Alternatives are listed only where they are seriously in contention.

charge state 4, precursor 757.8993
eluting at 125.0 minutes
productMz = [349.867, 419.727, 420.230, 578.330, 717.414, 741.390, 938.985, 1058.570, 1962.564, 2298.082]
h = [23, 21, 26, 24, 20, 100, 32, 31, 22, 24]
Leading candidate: HVLVEYPMALSFAAAQELWELAAQKGR
Estimated confidence: tentative, 60%
Alternatives: n/a
Peaks accounted for: 419.727 = b(7)++, 578.330 = b(5), 741.390 = b(6), 1058.570 = y(9)

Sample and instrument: The biological material was derived from Mus musculus. The peptides result from digestion with trypsin. MS instrument: Orbitrap Exploris 480 | fragmentation: HCD.